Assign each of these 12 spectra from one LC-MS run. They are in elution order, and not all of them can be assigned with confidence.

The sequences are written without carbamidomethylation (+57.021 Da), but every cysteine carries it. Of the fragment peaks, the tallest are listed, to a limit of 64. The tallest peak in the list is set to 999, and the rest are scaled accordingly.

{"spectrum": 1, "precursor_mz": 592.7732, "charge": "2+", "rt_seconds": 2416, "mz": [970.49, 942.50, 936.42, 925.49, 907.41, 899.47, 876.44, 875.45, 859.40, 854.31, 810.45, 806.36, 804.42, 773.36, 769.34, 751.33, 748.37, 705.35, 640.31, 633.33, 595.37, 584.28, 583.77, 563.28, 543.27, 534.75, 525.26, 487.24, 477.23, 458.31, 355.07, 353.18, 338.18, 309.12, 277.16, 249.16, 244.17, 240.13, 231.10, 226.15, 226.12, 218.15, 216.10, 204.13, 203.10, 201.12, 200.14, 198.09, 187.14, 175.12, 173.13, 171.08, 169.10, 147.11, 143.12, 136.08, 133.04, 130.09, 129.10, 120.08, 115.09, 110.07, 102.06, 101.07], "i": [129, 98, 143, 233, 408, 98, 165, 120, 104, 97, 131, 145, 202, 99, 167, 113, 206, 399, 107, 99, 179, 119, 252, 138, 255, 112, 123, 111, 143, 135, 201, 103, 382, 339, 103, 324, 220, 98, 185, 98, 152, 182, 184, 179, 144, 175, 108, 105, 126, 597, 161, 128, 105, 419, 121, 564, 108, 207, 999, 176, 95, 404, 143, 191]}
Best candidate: N(-nh3)NPQDACALAK (35%); or NN(-nh3)PQDACALAK (35%)
Identified fragments, taking the likeliest candidate: y1-H2O = 129.10, y1 = 147.11, b3 = 309.12, precursor-H2O++ = 583.77, y1-NH3 = 130.09, y7 = 748.37, Q immonium = 101.07, y2 = 218.15, y2-NH3 = 201.12, y9++ = 487.24, y2-H2O = 200.14, C(cam) immonium = 133.04, y8-NH3 = 859.40, b8 = 854.31

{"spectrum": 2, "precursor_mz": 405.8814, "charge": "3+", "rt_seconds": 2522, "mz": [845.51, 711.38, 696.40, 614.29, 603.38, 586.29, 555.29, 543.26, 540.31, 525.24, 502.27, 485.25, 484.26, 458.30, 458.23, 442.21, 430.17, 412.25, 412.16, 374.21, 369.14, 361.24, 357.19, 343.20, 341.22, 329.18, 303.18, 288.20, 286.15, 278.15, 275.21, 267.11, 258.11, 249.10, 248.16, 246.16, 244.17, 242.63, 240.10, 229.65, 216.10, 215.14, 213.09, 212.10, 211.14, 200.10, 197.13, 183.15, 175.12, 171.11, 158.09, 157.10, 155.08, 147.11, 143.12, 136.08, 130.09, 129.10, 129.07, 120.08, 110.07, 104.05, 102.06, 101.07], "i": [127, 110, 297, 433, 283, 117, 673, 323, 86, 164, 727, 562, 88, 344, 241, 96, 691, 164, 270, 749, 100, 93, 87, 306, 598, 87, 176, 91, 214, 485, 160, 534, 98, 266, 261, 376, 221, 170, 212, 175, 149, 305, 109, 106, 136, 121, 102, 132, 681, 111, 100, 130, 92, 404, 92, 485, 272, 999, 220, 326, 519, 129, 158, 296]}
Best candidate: EHYLAVQAQR selected as M+1 (99%)
Chemical formula: C53H83N17O16
Explained intensity: 46%
Identified fragments: y3 = 374.21, y4 = 502.27, b3 = 430.17, y1 = 175.12, y4-NH3 = 485.25, b2 = 267.11, H immonium = 110.07, Y immonium = 136.08, b5 = 614.29, b4 = 543.26, Q immonium = 101.07, b3-H2O = 412.16, b2-H2O = 249.10, y2-NH3 = 286.15, y2 = 303.18, internal LAVQ = 412.25, b4-H2O = 525.24, a1 = 102.06, internal QA = 200.10, internal AV = 171.11, y1-NH3 = 158.09, internal AV-CO = 143.12, y4-H2O = 484.26, b6++ = 357.19

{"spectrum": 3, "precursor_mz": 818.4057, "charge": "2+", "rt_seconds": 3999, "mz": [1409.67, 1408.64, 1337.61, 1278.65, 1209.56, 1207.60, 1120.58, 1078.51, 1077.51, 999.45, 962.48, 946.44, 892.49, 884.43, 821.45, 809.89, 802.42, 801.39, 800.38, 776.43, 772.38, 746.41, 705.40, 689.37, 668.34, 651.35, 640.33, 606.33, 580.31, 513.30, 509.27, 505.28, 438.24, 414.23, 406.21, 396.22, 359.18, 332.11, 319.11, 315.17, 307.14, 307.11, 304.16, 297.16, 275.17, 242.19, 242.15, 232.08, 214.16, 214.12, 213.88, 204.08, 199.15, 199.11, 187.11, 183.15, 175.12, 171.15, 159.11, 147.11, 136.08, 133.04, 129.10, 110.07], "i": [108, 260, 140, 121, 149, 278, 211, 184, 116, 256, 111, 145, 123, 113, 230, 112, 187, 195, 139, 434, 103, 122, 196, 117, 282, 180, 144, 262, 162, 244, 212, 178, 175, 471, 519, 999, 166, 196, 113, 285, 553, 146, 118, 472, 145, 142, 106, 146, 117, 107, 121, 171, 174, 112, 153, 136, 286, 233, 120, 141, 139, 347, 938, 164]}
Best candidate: KVAQMDTDLSIEER selected as M+1 (70%); or KVAQ(deam)MDTDLSIEER (10%)
Identified fragments, taking the likeliest candidate: y1 = 175.12, y9 M+1 = 1078.51, y6 = 746.41, y2 = 304.16, y9 = 1077.51, y8 = 962.48

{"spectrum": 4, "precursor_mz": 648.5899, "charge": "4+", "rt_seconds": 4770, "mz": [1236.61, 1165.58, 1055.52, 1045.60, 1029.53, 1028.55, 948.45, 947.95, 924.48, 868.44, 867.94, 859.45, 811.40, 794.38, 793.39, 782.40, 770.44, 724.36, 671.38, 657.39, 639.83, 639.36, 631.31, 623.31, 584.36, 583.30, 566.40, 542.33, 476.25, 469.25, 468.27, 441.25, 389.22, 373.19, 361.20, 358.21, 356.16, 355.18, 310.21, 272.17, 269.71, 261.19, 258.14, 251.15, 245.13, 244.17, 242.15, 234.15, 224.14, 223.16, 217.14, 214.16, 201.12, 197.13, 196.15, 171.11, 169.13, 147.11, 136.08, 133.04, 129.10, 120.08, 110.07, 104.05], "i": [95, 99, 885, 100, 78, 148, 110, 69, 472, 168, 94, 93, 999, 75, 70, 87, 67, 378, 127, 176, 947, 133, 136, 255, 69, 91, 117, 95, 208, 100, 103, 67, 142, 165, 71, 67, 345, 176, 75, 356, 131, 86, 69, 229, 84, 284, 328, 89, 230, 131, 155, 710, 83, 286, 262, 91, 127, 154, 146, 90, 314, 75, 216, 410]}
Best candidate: KKPVIMCGDLNVAHQ(deam)EIDIANPK (95%)
Chemical formula: C112H187N31O35S2
Explained intensity: 23%
Identified fragments: M immonium = 104.05, b2++ = 129.10, y2 = 244.17, H immonium = 110.07, b13+++ = 476.25, y16++ M+1 = 868.44, y1 = 147.11, b5 = 566.40, y17++ M+1 = 948.45, y10 = 1165.58, y11 = 1236.61, y5 = 542.33, y16++ = 867.94, y10++ = 583.30, C(cam) immonium = 133.04, b14++ = 782.40, b9 = 1029.53, y17++ = 947.95, y7 = 770.44, y3 = 358.21

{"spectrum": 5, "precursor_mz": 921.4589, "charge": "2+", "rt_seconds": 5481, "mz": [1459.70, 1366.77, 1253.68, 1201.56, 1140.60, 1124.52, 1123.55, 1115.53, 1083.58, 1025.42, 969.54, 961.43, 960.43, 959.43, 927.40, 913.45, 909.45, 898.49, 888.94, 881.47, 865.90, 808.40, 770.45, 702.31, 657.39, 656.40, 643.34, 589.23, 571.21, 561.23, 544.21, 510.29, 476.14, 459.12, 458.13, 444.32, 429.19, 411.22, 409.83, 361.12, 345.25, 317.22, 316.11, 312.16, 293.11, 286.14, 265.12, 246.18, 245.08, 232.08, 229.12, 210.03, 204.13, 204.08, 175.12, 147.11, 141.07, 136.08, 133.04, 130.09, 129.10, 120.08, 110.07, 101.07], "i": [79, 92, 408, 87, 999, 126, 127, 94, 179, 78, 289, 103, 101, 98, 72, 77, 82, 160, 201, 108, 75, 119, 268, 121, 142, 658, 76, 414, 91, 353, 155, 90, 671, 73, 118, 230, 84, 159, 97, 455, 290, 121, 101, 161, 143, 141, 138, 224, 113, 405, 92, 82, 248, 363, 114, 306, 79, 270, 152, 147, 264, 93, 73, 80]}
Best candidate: not identified

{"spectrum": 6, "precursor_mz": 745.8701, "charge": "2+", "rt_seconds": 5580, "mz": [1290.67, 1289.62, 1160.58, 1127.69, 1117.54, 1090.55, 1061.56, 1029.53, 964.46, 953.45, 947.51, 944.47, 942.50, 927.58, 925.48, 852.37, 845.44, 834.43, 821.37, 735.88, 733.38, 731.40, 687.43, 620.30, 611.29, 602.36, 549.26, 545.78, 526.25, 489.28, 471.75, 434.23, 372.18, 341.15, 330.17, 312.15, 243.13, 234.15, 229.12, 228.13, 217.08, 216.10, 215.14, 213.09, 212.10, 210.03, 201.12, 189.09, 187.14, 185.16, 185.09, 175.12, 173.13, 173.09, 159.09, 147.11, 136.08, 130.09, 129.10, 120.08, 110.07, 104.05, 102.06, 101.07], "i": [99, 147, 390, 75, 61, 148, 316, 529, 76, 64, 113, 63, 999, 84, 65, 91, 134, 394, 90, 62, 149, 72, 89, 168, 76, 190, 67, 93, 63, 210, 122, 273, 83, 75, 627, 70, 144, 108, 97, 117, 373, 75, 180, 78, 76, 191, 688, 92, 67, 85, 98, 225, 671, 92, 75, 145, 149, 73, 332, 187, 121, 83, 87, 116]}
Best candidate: SLEMSPNELGGLSR selected as M+1 (99%)
Chemical formula: C61H104N18O23S
Explained intensity: 50%
Identified fragments: y9 = 942.50, b2 = 201.12, a2 = 173.13, b3 = 330.17, y10 = 1029.53, y1 = 175.12, y5 = 489.28, y6 = 602.36, internal LE-CO = 215.14, y12 = 1289.62, internal LE = 243.13, y8 = 845.44, y9++ = 471.75, internal LGG = 228.13, internal SP = 185.09, E immonium = 102.06, M immonium = 104.05, internal PN = 212.10, internal PNE = 341.15, y7 = 731.40, b3-H2O = 312.15, y9-NH3 = 925.48

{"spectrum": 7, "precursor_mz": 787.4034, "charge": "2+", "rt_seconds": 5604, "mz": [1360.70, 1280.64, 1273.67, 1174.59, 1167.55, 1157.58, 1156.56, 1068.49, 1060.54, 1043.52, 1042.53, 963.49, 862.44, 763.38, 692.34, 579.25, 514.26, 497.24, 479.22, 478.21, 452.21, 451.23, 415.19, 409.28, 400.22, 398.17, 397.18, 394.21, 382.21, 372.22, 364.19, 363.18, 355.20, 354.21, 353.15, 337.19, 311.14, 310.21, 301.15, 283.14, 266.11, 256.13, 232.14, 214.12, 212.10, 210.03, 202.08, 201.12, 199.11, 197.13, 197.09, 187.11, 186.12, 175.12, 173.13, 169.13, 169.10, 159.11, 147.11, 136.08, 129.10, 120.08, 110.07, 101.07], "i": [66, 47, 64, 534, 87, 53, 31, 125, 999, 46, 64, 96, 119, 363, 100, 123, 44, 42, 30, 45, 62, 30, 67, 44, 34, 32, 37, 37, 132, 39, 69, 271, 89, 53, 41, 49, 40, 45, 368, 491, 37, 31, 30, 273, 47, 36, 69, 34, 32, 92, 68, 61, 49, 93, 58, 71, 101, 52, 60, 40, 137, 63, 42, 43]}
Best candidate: unassigned

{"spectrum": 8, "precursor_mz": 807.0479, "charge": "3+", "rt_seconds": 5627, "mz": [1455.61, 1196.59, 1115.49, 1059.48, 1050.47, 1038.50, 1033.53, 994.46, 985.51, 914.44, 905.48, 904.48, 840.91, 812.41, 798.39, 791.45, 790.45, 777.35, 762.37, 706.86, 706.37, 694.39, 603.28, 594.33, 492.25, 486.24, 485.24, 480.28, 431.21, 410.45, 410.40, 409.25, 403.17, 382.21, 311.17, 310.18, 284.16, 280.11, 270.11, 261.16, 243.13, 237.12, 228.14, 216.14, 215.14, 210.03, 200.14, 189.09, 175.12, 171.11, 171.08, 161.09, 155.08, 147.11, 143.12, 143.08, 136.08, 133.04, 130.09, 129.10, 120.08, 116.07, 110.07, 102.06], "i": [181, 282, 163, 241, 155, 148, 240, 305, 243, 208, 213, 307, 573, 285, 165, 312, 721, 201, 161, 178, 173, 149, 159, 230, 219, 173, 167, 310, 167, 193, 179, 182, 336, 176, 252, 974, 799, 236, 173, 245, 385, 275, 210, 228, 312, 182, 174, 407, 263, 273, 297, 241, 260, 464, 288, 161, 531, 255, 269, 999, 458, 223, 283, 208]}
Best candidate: STLECFGPN(deam)SKYENPVNAVYK selected as M+1 (90%)
Chemical formula: C107H160N26O36S
Explained intensity: 69%
Identified fragments: y1-H2O = 129.10, y2 = 310.18, b3-H2O = 284.16, y7 = 790.45, y15++ = 840.91, Y immonium = 136.08, y1 = 147.11, F immonium = 120.08, b2 = 189.09, internal LE = 243.13, internal LEC = 403.17, internal TL = 215.14, y4 = 480.28, y8 = 904.48, y17++ = 994.46, b2-H2O = 171.08, internal AV-CO = 143.12, y14++ = 812.41, y10 = 1196.59, internal AV = 171.11, y1-NH3 = 130.09, internal GP = 155.08, C(cam) immonium = 133.04, internal NPV = 311.17, a2 = 161.09, y9 = 1033.53, y5 = 594.33, internal SK = 216.14, E immonium = 102.06, y16++ = 914.44, y3 = 409.25, internal PVNA = 382.21, internal GPN(deam) = 270.11, y12++ = 706.37, b4 = 431.21, y18-NH3++ = 1050.47

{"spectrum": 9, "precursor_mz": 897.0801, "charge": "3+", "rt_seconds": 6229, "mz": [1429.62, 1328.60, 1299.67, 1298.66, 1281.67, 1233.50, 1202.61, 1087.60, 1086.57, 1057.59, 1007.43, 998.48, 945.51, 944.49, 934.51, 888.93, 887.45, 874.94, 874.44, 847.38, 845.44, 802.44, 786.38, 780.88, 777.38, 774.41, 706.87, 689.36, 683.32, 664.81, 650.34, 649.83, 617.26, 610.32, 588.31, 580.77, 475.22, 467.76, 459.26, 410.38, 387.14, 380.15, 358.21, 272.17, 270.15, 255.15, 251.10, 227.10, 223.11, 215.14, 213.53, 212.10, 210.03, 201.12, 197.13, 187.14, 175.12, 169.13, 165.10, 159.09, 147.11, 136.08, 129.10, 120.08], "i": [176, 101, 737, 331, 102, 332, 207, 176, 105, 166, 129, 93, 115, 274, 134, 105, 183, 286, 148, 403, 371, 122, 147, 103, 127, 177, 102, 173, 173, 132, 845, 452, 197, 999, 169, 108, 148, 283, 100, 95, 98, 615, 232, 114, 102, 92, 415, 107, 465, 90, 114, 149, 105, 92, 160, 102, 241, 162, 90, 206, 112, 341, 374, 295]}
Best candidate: SDFKPPNPNYVPVPECPPDFEDK selected as M+1 (90%)
Chemical formula: C122H174N28O39S
Explained intensity: 18%
Identified fragments: y7 = 847.38, y1-H2O = 129.10, Y immonium = 136.08, y10 = 1233.50, F immonium = 120.08, y10++ = 617.26, y12 = 1429.62, b7 = 786.38, y8 = 1007.43, y1 = 147.11, b10++ = 580.77

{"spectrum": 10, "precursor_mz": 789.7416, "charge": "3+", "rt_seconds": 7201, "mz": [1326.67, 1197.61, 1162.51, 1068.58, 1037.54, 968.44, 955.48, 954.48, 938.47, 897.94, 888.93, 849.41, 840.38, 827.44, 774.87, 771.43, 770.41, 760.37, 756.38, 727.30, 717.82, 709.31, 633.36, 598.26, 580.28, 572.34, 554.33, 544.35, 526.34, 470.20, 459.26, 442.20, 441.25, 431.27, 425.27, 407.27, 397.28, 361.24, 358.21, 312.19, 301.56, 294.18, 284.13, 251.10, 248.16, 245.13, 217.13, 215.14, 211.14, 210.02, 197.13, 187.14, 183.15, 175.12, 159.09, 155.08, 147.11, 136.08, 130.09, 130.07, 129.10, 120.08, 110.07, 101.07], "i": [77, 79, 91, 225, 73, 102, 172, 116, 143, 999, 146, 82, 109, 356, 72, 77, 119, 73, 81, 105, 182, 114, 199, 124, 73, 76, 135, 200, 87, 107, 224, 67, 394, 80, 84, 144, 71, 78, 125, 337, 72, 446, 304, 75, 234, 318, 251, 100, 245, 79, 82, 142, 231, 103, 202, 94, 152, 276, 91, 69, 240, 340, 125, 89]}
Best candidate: FPLTIPGEWQELQGHGSQITK selected as M+1 (99%)
Chemical formula: C108H164N28O32
Explained intensity: 80%
Identified fragments: y16++ = 897.94, internal PLT-H2O = 294.18, b4-H2O = 441.25, y8 = 827.44, F immonium = 120.08, internal PLT = 312.19, b2 = 245.13, internal PGE = 284.13, a2 = 217.13, internal PL = 211.14, y1-H2O = 129.10, y2 = 248.16, internal PL-CO = 183.15, y10 = 1068.58, b4 = 459.26, W immonium = 159.09, a5 = 544.35, y6 = 633.36, y9 = 955.48, y1 = 147.11, y16-H2O++ = 888.93, y9-NH3 = 938.47, internal LT-CO = 187.14, b5-H2O = 554.33, H immonium = 110.07, b3 = 358.21, internal PGEWQ = 598.26, y7 = 770.41, y17++ = 954.48, internal PGEW = 470.20, internal PGEWQE = 727.30, internal LT = 215.14, internal PG = 155.08, y1-NH3 = 130.09, Q immonium = 101.07, internal PLTI = 425.27, internal LT-H2O = 197.13, y15++ = 849.41, y13++ = 756.38, a4 = 431.27, y11 = 1197.61, y3 = 361.24, b5 = 572.34

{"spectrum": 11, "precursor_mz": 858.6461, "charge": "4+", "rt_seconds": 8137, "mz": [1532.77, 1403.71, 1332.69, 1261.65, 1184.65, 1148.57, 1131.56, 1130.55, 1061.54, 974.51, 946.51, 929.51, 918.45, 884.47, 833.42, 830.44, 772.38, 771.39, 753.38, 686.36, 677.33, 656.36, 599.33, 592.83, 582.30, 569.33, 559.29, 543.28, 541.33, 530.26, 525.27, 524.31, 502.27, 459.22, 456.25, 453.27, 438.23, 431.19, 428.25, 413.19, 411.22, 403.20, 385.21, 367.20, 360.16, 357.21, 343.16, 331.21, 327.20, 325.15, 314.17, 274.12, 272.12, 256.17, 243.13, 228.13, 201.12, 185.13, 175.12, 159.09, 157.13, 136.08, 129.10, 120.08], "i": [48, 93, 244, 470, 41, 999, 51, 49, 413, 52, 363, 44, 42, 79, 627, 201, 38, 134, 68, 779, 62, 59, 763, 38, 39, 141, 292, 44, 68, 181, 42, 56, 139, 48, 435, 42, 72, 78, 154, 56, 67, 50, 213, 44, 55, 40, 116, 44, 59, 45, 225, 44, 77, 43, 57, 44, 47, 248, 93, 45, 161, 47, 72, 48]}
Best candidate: AMALHVDDDKLKDWADEMDDDAVGTIPWEK selected as M+2 (60%)
Identified fragments: y8-H2O++ = 456.25, y4 = 559.29, y7 = 830.44, y1-H2O = 129.10, W immonium = 159.09, y8 = 929.51, b3 = 274.12

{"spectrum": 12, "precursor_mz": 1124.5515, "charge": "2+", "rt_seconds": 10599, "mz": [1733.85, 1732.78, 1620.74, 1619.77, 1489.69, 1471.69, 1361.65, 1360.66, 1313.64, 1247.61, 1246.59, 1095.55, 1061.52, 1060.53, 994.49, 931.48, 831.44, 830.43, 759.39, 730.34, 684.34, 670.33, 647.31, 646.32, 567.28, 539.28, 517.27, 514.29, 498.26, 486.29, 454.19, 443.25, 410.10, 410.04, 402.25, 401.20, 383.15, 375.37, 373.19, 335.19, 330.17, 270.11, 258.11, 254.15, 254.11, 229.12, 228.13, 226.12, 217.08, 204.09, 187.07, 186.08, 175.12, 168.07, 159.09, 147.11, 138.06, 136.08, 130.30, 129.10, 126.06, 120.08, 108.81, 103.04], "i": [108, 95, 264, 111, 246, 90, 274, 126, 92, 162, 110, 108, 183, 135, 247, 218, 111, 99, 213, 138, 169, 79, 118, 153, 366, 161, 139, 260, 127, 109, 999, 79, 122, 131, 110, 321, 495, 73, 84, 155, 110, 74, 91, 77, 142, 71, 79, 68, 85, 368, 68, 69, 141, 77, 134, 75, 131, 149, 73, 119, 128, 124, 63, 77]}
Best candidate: LASEILMQN(deam)WETALEDLNR selected as M+1 (50%); or LASEILMQ(deam)NWETALEDLNR selected as M+1 (40%)
Identified fragments, taking the likeliest candidate: b4 = 401.20, y11 = 1361.65, y13 = 1620.74, b5 = 514.29, y12 = 1489.69, y8 = 931.48, y6 = 759.39, y5 = 646.32, y1 = 175.12, y4 = 517.27, y9 = 1060.53, W immonium = 159.09, y7 M+1 = 831.44, internal SEI = 330.17, y3 = 402.25, y10 = 1246.59, y7 = 830.43, b13-NH3 = 1471.69, internal LMQ = 373.19, internal SEIL = 443.25, b3-H2O = 254.15

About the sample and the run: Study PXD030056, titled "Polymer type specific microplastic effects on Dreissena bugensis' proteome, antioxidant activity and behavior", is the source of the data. Sample species: Dreissena rostriformis bugensis. Quagga mussels (Dreissena bugensis) were exposed for nine days to microplastic particles of polyamide, polyethylene terephthalate, polystyrene or polylactic acid, or to ground mussel shell as a natural particle control. Behaviour, antioxidant enzyme activity and the digestive gland proteome were compared between exposure groups. Experimental condition: material: digestive gland. Peptides were produced with trypsin as the protease. Measurements were performed with Q Exactive HF-X as the instrument.